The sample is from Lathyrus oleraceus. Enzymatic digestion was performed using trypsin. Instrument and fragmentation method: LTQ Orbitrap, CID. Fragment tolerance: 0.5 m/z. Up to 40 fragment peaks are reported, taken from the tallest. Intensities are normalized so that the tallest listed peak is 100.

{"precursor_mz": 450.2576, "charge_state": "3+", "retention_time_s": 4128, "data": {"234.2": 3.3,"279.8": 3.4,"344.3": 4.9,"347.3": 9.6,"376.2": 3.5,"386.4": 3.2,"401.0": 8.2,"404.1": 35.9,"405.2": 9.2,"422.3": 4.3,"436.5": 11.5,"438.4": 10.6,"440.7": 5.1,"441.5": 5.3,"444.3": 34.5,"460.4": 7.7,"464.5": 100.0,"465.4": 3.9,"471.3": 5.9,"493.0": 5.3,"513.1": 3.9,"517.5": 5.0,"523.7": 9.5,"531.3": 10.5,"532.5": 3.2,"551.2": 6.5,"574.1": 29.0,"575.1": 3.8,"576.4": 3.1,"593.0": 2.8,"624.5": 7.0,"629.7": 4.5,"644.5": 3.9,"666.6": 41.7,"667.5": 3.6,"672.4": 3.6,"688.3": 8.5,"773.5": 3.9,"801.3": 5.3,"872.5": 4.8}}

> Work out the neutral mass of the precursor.
Mass (neutral) 1347.751 Da, computed as (m/z − 1.00728) × 3.

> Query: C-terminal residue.
Lysine, symbol K.

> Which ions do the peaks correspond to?
m/z 234.2: y2
m/z 347.3: y3
m/z 460.4: y4
m/z 531.3: y5
m/z 644.5: y6
m/z 773.5: y7
m/z 464.5: y9 2+
m/z 422.3: b4
m/z 576.4: b6
m/z 523.7: y10-H2O 2+
m/z 404.1: b4-H2O
m/z 688.3: b7-NH3
m/z 401.0: b8-H2O 2+
m/z 436.5: b9-H2O 2+
m/z 444.3: prec-H2O 3+
m/z 405.2: b4-H2O isotope
m/z 532.5: y5 isotope

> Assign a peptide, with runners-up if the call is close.
QGVHPGELAIISK
Certainty: high, 99%

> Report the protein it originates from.
Monodehydroascorbate reductase (Q40977, Pisum sativum), residues 26 to 38 (not unique: other genes encoding it, 3).

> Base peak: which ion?
m/z 464.5 represents y9 2+, namely the last 9 residues (PGELAIISK), charge 2+.

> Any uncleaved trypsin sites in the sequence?
None.